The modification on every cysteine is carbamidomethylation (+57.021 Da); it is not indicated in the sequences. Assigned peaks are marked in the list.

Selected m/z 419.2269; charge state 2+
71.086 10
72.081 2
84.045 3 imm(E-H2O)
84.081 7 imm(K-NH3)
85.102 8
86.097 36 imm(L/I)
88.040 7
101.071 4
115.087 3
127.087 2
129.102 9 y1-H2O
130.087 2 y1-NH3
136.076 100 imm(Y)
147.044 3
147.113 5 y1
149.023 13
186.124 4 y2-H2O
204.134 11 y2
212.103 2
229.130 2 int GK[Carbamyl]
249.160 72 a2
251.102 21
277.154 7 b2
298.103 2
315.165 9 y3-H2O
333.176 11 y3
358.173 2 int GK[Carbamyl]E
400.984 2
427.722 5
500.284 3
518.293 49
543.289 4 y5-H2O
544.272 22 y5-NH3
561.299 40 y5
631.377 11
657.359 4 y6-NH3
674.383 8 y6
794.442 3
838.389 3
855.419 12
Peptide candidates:
1) YIGK[Carbamyl]EGK (0.90)
Molecular formula: C37H60N10O12 | Precursor mass error: +0.0 ppm | Share of listed intensity explained: 68% | Bonds covered: 5 of 6 | Stretches of unproven order: G3-K4

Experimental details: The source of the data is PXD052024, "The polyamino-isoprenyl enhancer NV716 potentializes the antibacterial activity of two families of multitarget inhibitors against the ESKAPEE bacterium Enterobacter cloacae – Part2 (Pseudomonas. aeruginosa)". The sample was taken from Pseudomonas aeruginosa BWHPSA046. The sample: strain: PAO1; material: total cell lysate; extract: streptavidin enrichment of desthiobiotin-clicked proteins. Proteolysis: trypsin. The instrument used was Q Exactive Plus. Charge deconvolution was applied to those fragments whose charge was readable.